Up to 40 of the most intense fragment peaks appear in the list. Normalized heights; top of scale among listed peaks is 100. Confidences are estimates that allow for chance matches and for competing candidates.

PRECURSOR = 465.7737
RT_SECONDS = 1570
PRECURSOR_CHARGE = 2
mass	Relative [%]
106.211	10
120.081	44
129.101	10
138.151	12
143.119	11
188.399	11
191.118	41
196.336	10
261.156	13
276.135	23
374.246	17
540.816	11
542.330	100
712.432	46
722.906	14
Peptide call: AFGIPAIGGK - 99%
Monoisotopic mass: 929.5335 Da
Share of listed intensity explained: 74%
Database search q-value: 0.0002
Protein: Phosphoribosylformylglycinamidine synthase (CPZ25_008265, A0A4P9C7C1)
Observed mass: 929.533 Da
Residues whose order the peaks leave open: A1-F2, P5-I7, G8-K10
Peak annotations:
y6	542.330
y8	712.432
F immonium	120.081
a2	191.118
b3	276.135
y3	261.156
y1-H2O	129.101

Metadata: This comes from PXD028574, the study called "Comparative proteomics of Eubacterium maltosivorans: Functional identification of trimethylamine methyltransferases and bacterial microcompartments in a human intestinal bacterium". Species: Eubacterium maltosivorans. The sample: material: cells; medium: basal medium with 2.5 g/L peptone and 2.5 g/L yeast extract; time: late exponential phase. Proteolysis was carried out with trypsin. How were the spectra acquired? On Orbitrap Exploris 480, using HCD.